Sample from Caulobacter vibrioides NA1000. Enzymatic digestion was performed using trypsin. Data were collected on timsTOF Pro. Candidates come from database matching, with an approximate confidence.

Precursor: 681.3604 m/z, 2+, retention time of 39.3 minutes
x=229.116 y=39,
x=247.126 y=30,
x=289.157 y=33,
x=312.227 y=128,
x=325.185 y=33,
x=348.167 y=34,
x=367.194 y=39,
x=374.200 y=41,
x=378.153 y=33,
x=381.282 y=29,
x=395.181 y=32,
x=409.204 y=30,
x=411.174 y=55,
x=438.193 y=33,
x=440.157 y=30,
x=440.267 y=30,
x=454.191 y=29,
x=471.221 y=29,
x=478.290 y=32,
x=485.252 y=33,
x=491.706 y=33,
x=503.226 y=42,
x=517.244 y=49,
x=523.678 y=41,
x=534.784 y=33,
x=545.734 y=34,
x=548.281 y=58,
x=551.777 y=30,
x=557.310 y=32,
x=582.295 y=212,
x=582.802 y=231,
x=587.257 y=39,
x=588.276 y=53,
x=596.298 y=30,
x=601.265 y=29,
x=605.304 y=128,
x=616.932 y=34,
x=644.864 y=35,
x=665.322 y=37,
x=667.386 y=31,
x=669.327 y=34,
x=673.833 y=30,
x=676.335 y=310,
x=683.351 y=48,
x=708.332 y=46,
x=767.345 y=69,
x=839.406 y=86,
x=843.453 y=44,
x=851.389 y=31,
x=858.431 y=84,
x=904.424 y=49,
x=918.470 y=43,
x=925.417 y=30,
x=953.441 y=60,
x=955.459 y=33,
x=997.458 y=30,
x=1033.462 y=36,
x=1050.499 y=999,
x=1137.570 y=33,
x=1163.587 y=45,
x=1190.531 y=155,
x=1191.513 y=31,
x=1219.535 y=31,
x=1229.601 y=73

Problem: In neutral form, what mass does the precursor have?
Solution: 1360.706 Da; that is (m/z − 1.00728) times 2.

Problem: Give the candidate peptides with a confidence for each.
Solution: VVLPNYAGPFER [0.99]

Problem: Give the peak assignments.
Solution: b3 at 312.227, internal LPN at 325.185, internal PNYAG at 503.226, y9-NH3^2 at 517.244, y4 at 548.281, y10^2 at 582.295, y10^2 M+1 at 582.802, y5-NH3 at 588.276, y5 at 605.304, y6 at 676.335, y7 at 839.406, y8 at 953.441, y9-NH3 at 1033.462, y9 at 1050.499, y10 at 1163.587

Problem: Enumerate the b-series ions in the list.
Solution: b3.

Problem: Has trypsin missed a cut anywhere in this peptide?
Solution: Zero missed sites.

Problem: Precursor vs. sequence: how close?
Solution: The error is -5.6 ppm relative to the theoretical m/z of 681.3642.